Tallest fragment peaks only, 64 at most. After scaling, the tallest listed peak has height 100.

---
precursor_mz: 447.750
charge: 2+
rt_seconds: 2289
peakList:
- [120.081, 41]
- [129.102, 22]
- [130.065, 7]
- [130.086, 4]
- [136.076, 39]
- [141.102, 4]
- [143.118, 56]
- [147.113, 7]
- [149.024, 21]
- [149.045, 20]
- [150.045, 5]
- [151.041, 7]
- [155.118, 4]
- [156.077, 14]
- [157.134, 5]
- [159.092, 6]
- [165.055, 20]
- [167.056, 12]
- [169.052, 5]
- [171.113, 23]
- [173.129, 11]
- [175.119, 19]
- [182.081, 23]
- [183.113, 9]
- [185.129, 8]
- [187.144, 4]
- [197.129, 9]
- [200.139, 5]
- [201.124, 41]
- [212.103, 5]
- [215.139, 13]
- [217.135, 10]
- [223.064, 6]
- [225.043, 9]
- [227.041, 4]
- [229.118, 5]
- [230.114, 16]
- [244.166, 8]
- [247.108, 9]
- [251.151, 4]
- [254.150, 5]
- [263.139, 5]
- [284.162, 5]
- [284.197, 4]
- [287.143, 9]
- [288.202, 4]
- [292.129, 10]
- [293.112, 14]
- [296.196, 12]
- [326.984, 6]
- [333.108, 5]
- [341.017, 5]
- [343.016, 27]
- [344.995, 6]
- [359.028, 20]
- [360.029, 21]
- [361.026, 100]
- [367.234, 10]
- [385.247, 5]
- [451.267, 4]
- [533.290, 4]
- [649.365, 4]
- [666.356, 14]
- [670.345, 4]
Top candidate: AVLTVTQY
Assignment confidence: 0.50
Other possibilities: something unlisted (prob. 0.50)
Neutral mass: 893.485 Da
Peaks accounted for: Y immonium (136.076); a2 (143.118); b2 (171.113); y1 (182.081); b3 (284.197); y2-H2O (292.129); y2-NH3 (293.112); b4-H2O (367.234); b4 (385.247)

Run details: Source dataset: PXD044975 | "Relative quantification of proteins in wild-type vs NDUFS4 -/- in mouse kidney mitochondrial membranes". The sample under study is from Mus musculus. Sample conditions: material: kidney mitochondrial membranes; genotype: Ndufs4 knockout (-/-); health: Leigh syndrome model; time: age 4-5 weeks. The proteins had been digested by trypsin. The peptide ions were fragmented by HCD; the mass spectrometer was Q Exactive HF.